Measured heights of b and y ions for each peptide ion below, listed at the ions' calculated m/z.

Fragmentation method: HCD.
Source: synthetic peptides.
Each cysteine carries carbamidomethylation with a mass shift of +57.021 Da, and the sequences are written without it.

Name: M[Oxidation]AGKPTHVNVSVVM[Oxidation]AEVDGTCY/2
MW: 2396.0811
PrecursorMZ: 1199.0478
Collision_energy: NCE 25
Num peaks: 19
342.112 84 y2
404.196 45 b4
615.208 45 y5
714.276 44 y6
742.373 47 b14 2+
838.424 44 b8
842.413 100 b16 2+
891.948 75 b17 2+
949.461 100 b18 2+
1028.495 74 b20 2+
1051.535 86 b10
1061.391 42 y9
1108.511 60 b21 2+
1160.460 54 y10
1237.636 83 b12
1336.704 97 b13
1483.740 53 b14
1782.888 39 b17
1993.899 37 y18

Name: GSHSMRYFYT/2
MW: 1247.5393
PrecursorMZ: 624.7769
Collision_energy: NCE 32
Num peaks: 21
120.066 16 y1
145.061 2 b2
282.120 17 b3
283.129 16 y2
328.650 10 b6 2+
369.152 8 b4
375.184 3 y5 2+
410.182 24 b7 2+
483.716 41 b8 2+
484.221 15 y7 2+
552.750 33 y8 2+
565.248 17 b9 2+
596.266 6 y9 2+
656.293 9 b6
749.362 7 y5
819.357 14 b7
880.402 26 y6
966.425 35 b8
967.434 100 y7
1104.493 5 y8
1129.488 5 b9

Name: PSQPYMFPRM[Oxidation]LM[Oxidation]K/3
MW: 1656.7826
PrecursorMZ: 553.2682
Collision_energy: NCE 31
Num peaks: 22
147.113 13 y1
185.092 21 b2
294.148 4 y2
313.151 16 b3
404.214 4 y6 2+
410.203 2 b4
477.749 6 y7 2+
543.269 8 y8 2+
573.267 4 b5
624.801 10 y9 2+
626.286 2 b10 2+
673.327 100 y10 2+
682.828 2 b11 2+
704.307 3 b6
710.369 1 y5
737.356 5 y11 2+
780.872 22 y12 2+
807.422 16 y6
954.490 8 y7
1085.530 9 y8
1248.594 4 y9
1345.646 9 y10

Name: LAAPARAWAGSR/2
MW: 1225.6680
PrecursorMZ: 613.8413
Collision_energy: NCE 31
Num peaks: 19
175.119 67 y1
185.128 100 b2
256.166 28 b3
262.151 5 y2
319.172 10 y3
390.210 15 y4
402.217 3 y7 2+
486.262 40 y9 2+
521.781 24 y10 2+
557.299 13 y11 2+
576.289 22 y5
580.357 12 b6
647.326 37 y6
651.394 5 b7
837.473 9 b8
908.510 12 b9
965.532 8 b10
971.517 7 y9
1052.564 24 b11

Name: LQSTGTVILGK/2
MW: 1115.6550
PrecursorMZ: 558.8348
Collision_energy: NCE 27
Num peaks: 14
147.113 8 y1
204.134 10 y2
242.150 63 b2
317.218 11 y3
329.182 8 b3
394.747 1 y8 2+
430.302 7 y4
487.251 1 b5
502.293 8 y10 2+
630.419 2 y6
687.440 9 y7
788.488 12 y8
875.520 100 y9
1003.578 2 y10